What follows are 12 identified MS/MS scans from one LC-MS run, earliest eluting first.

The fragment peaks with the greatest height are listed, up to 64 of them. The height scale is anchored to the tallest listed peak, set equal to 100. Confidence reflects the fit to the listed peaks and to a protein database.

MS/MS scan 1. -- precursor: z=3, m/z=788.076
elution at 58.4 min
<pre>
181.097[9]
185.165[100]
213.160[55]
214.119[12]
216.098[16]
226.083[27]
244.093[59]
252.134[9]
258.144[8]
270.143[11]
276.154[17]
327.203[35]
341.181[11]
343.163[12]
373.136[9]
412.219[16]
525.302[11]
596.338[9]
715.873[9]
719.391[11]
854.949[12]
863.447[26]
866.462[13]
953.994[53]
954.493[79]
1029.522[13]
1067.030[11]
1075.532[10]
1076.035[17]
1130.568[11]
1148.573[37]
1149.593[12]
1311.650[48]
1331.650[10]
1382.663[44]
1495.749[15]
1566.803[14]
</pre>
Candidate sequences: {"IVNEPTAAALAYGLDKTDKDEK": "confident"}
PTMs: none; Bonds covered: 11 of 21; Residues whose order the peaks leave open: I1-V2, P5-T6, G13-D15, K16-D20, E21-K22
Annotated peaks:
185.165 a2
954.493 y18++ 13C
244.093 int. NE
213.160 b2
953.994 y18++
1311.650 y11
1382.663 y12
1148.573 y10
327.203 b3
226.083 int. NE-H2O
863.447 y7
276.154 y2
1076.035 y20++ 13C
412.219 int. PTAAA
216.098 int. NE-CO
1495.749 y13
1566.803 y14
854.949 y16++
214.119 int. VN
343.163 int. VNE
270.143 int. PTA
1067.030 y20-NH3++
1130.568 y10-H2O
341.181 int. PTAA
525.302 int. PTAAAL
1075.532 y20++
252.134 int. PTA-H2O
258.144 y2-H2O

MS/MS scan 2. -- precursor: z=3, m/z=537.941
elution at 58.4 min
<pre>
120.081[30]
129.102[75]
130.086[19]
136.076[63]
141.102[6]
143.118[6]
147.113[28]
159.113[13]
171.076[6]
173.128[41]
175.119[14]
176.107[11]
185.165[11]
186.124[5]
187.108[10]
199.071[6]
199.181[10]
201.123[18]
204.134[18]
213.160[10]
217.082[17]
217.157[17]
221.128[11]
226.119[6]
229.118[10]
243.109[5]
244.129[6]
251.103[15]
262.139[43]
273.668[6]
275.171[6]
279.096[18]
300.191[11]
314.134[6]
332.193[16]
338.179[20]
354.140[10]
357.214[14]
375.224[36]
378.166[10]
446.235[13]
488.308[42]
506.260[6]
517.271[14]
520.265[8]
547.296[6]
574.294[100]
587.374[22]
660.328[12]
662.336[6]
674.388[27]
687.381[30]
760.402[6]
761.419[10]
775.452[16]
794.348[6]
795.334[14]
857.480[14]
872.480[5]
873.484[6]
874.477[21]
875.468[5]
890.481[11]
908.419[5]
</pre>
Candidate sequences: {"FTAGNTYGLIGANGAGK": "confident"}
PTMs: none; Bonds covered: 9 of 16; Residues whose order the peaks leave open: F1-Y7, G8-L9
Annotated peaks:
574.294 y7
129.102 y1-H2O
136.076 imm. Y
120.081 imm. F
687.381 y8
147.113 y1
130.086 y1-NH3
204.134 y2
332.193 y4
795.334 b8-NH3
517.271 y6
857.480 y10
446.235 y5
221.128 a2
187.108 y2-NH3
275.171 y3
794.348 b8-H2O
908.419 b9-NH3
243.109 int. AGN
186.124 y2-H2O

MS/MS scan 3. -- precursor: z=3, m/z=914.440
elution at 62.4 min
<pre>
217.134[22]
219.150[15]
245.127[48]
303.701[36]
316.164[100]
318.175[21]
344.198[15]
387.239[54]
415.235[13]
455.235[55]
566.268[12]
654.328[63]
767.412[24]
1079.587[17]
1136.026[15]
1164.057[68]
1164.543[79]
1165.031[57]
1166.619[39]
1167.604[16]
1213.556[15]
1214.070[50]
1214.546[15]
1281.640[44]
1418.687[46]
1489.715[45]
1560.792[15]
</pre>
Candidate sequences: {"APFVGTGMEYQAAHDSGAAIIAQHNGK": "fairly confident"}
PTMs: none; Bonds covered: 12 of 26; Residues whose order the peaks leave open: A1-F3, G5-Q11, G17-I20, A22-Q23, N25-K27
Annotated peaks:
316.164 b3
1164.057 y23++
654.328 y6
455.235 y4
387.239 a4
245.127 int. PF
1418.687 y14
1489.715 y15
1281.640 y13
1166.619 y12
767.412 y7
217.134 int. PF-CO
318.175 y3
1079.587 y11
344.198 int. PFV
1560.792 y16
1213.556 y24++
415.235 b4
566.268 y5-NH3

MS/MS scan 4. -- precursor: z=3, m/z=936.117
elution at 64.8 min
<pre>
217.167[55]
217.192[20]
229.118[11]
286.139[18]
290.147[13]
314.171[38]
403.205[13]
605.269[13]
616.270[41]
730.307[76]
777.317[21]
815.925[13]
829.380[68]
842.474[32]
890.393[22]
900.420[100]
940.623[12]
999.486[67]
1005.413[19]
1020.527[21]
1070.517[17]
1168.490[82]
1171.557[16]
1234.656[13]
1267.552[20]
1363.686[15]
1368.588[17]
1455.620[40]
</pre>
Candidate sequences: {"ALEVATTRPETM(+15.99)FGDTAVAVNPNDDR": "fairly confident"}
PTMs: oxidation on M12; Bonds covered: 10 of 25; Residues whose order the peaks leave open: A1-E3, V4-R8, P9-D15, P22-D24, D25-R26
Annotated peaks:
900.420 y8
730.307 y6
829.380 y7
999.486 y9
616.270 y5
314.171 b3
842.474 b8
1070.517 y10
1171.557 y11
290.147 y2
229.118 int. EV
Likely also present: TTTLSTVYDLGDSDNNR (2+, m/z 936.44): y3 403.205, y7 777.317, y8 890.393, y10 1168.490, y11 1267.552

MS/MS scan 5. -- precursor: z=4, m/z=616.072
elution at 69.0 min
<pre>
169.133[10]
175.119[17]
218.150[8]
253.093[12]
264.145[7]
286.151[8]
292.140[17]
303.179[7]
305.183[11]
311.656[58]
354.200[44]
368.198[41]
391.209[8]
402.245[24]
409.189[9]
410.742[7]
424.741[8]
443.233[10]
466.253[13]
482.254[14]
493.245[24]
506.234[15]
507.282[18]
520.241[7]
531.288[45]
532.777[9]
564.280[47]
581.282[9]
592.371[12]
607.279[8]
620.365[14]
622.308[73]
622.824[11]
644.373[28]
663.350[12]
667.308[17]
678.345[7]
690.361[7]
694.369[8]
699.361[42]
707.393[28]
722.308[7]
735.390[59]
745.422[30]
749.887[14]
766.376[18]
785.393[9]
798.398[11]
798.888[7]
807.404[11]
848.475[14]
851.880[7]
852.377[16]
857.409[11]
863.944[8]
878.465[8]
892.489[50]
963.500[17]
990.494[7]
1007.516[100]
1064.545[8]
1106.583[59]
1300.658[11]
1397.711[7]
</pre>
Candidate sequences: {"DHRVNIIDTPGHVDFTIEVQR": "confident"}
PTMs: none; Bonds covered: 16 of 20; Residues whose order the peaks leave open: D1-H2, R3-N5, G11-H12
Annotated peaks:
1007.516 y8
622.308 b5
735.390 b6
1106.583 y9
311.656 b5++
892.489 y7
531.288 y4
699.361 y12++
368.198 b6++
745.422 y6
707.393 a6
644.373 y5
402.245 y3
507.282 int. HRVN
292.140 int. PGH
175.119 y1
963.500 b8
506.234 int. PGHVD
848.475 b7
749.887 y13++
482.254 b8++
253.093 b2
1300.658 y11
798.398 y14-H2O++
807.404 y14++
785.393 b14++
532.777 b9++
863.944 y15++
424.741 b7++
1064.545 b9
391.209 int. PGHV
286.151 y2-NH3
1397.711 y12
690.361 y12-H2O++
798.888 y14-NH3++
678.345 b12++
303.179 y2
990.494 y8-NH3

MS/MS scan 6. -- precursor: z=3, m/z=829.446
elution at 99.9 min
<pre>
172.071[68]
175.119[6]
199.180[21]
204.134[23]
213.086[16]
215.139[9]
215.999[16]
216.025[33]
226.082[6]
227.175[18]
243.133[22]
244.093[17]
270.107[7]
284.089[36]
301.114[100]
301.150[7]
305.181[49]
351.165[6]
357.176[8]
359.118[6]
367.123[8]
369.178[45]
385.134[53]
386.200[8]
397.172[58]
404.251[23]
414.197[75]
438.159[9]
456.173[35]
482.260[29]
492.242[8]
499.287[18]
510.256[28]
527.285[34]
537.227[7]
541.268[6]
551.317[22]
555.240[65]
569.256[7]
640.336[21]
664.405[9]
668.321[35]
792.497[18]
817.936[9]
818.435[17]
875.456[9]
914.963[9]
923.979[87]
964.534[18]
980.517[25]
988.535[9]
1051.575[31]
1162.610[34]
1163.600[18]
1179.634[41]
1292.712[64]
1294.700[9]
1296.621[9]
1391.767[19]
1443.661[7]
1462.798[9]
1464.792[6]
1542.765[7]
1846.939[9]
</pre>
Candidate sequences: {"GNELIIPDGDAVIQSGDKIFVTGK": "confident"}
PTMs: none; Bonds covered: 19 of 23; Residues whose order the peaks leave open: G1-N2, G9-D10, G16-D17, G23-K24
Annotated peaks:
301.114 b3
923.979 y18++
414.197 b4
172.071 b2
555.240 int. PDGDAV
1292.712 y12
397.172 b4-NH3
385.134 int. PDGD
305.181 y3
1179.634 y11
284.089 b3-NH3
456.173 int. PDGDA
527.285 b5
1162.610 y11-NH3
1051.575 y10
510.256 b5-NH3
980.517 y19++
204.134 y2
404.251 y4
551.317 y5
243.133 int. EL
199.180 int. LI-CO
1391.767 y13
964.534 y9
499.287 a5
227.175 int. LI
792.497 y7
244.093 int. NE
213.086 int. PD
215.139 int. EL-CO
914.963 y18-H2O++
1462.798 y14
817.936 y16++
875.456 y17++
1846.939 y18
664.405 y6
386.200 a4
357.176 int. NEL
301.150 int. GDK
270.107 int. PDG
226.082 int. NE-H2O
359.118 int. DGDA

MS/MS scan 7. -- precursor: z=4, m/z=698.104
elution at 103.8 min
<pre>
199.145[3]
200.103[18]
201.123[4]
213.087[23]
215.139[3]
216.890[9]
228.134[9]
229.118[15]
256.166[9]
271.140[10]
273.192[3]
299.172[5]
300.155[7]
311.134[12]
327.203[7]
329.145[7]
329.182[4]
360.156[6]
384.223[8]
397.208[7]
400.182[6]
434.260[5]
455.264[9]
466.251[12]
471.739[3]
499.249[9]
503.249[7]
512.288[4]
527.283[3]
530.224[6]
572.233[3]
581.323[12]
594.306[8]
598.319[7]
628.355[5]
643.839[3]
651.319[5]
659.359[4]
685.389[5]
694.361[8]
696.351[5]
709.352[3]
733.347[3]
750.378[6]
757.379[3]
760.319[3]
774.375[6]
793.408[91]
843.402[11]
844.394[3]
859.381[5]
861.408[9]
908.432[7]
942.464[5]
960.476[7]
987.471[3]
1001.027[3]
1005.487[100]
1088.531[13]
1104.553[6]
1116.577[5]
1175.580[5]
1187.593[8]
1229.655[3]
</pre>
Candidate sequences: {"ALAQAGFDSVQVVEAQAVPDPDFSTVK": "confident"}
PTMs: none; Bonds covered: 18 of 26; Residues whose order the peaks leave open: A1-A3, V13-Q16, S24-K27
Annotated peaks:
1005.487 y9
793.408 y7
213.087 int. PD
200.103 int. AQ
229.118 int. VE
1088.531 b11
311.134 int. EAQ-H2O
581.323 y5
843.402 b9-H2O
271.140 int. AQA
861.408 b9
228.134 int. VQ
455.264 b5
256.166 b3
384.223 b4
1187.593 b12
503.249 y9++
908.432 y8
397.208 y7++
327.203 int. VQV
329.145 int. EAQ
300.155 int. VEA
960.476 b10
400.182 int. EAQA
774.375 b8
1104.553 y10
360.156 int. PDF
696.351 y6
1175.580 y11
434.260 y4
942.464 b10-H2O
299.172 int. QAV
201.123 int. TV
512.288 b6
659.359 b7
199.145 int. VV
844.394 b9-NH3
987.471 y9-H2O
572.233 int. PDPDF

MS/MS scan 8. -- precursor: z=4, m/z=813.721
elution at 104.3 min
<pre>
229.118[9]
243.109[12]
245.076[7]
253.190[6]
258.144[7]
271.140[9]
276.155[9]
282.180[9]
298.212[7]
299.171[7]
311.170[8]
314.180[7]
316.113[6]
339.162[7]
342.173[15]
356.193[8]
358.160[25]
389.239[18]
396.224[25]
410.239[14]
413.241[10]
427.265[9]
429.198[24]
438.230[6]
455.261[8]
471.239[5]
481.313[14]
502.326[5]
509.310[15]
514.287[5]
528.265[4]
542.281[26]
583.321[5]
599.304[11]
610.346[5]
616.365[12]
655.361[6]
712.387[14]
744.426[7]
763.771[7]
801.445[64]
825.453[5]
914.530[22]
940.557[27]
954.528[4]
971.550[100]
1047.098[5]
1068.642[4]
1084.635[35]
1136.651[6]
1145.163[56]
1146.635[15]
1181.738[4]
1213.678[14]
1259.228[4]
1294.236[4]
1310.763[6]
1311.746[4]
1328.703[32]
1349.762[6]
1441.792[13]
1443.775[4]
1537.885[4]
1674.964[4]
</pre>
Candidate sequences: {"VGNALPLANIPVGTFIHNIELKPGKGAELIR": "fairly confident"}
PTMs: none; Bonds covered: 12 of 30; Residues whose order the peaks leave open: V1-N3, P6-L7, A8-I10, P11-V12, G13-I16, N18-I19, P23-R31
Annotated peaks:
971.550 b19++
1145.163 y21++
940.557 y9
396.224 int. NALP
509.310 int. PLANI
342.173 b4
243.109 int. GNA
271.140 b3
282.180 int. ALP
427.265 a5
356.193 int. GNAL
455.261 b5
299.171 int. NAL
258.144 int. VGT
763.771 y21+++
314.180 a4
1310.763 y12
1136.651 y21-NH3++
438.230 b5-NH3
1047.098 y19++
1674.964 y15
1537.885 y14
1181.738 y11
1294.236 y24++
1068.642 y10

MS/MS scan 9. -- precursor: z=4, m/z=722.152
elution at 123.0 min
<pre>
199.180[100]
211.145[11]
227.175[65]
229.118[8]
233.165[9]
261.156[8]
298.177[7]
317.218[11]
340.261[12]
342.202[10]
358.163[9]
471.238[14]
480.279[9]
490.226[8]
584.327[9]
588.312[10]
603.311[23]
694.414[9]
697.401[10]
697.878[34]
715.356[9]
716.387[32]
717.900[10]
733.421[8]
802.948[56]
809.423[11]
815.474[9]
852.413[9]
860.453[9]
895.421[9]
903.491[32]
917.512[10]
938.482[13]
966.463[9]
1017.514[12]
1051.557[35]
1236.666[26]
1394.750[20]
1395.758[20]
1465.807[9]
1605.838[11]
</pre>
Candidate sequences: {"IILLDEPTSALDPISAGKIEDTLYGLK": "fairly confident"}
PTMs: none; Bonds covered: 12 of 26; Residues whose order the peaks leave open: L4-E6, P7-L11, P13-I14, S15-A16, G17-K18, E20-D21, T22-L23, G25-K27
Annotated peaks:
199.180 a2
227.175 b2
802.948 y15++
1051.557 y9
697.878 y13++
1236.666 y11
1395.758 y13 13C
1394.750 y13
938.482 y8
340.261 b3
317.218 y3
211.145 int. PI
342.202 int. LLD
697.401 b6
717.900 parent-NH3++++
860.453 y16++
480.279 y4
358.163 int. LDE
694.414 y6
229.118 int. LD
298.177 int. PIS

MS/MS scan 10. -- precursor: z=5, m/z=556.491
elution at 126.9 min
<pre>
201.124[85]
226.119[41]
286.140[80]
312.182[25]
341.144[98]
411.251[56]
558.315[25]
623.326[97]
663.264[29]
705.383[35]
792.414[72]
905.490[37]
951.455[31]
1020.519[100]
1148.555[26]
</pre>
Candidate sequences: {"GLDIEGVSHVINDAIPQDLSFFVHR": "fairly confident"}
PTMs: none; Bonds covered: 9 of 24; Residues whose order the peaks leave open: G1-D3, I4-I15, P16-Q17, H24-R25
Annotated peaks:
1020.519 y8
341.144 int. PQD
623.326 y10++
201.124 int. LS
286.140 b3
792.414 y6
411.251 y3
226.119 int. PQ
905.490 y7
705.383 y5
312.182 y2
558.315 y4

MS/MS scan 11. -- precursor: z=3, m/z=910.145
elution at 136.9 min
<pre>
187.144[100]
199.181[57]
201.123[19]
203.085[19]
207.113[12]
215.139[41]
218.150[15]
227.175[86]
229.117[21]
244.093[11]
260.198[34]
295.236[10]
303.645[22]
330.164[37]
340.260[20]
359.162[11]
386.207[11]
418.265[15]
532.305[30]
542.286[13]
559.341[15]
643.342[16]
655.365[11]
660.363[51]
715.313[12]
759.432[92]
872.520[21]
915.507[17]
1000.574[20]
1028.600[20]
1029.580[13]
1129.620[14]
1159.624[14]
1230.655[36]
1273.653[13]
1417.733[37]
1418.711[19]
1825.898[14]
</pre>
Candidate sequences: {"ILILDEATANIDSETEQLVQNSLAK": "fairly confident"}
PTMs: none; Bonds covered: 11 of 24; Residues whose order the peaks leave open: L4-E14, S22-L23, A24-K25
Annotated peaks:
759.432 y7
227.175 b2
199.181 a2
660.363 y6
1230.655 y11
532.305 y5
229.117 int. LD
872.520 y8
340.260 b3
1000.574 y9
201.123 y2-NH3
643.342 y6-NH3
218.150 y2
418.265 y4
1129.620 y10
Likely also present: TIDAGSNMLDQLLADLK (2+, m/z 909.47): b2 215.139, y2 260.198, b3 330.164, y5 559.341, y8 915.507, y9 1028.600, y13 1417.733

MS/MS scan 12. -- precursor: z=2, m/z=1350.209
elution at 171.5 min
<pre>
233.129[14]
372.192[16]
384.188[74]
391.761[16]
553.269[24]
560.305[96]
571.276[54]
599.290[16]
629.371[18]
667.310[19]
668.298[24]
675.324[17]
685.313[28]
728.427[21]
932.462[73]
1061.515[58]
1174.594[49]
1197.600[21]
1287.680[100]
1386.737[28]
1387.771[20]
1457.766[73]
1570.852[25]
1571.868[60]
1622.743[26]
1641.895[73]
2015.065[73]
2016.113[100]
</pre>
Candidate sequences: {"SVDPTANPYLALAVLLESGLDGIENK": "fairly confident"}
PTMs: none; Bonds covered: 12 of 25; Residues whose order the peaks leave open: S1-A6, P8-L10, S18-L20, G22-K26
Annotated peaks:
1287.680 y12
560.305 y5
384.188 int. PTAN
1641.895 y16
932.462 y9
1457.766 y14
1061.515 y10
571.276 b6
1174.594 y11
1386.737 y13
685.313 b7
1570.852 y15
668.298 b7-NH3
553.269 b6-H2O
667.310 b7-H2O
675.324 y6
372.192 y3-H2O

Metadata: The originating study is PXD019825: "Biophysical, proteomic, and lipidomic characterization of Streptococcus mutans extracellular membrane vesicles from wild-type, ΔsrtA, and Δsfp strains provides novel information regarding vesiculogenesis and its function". Sample from Streptococcus mutans serotype C. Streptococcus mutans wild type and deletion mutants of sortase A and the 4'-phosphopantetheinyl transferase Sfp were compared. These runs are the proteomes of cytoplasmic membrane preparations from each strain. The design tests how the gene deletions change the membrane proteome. Digested with trypsin. The mass spectrometer used for acquisition was Q Exactive HF.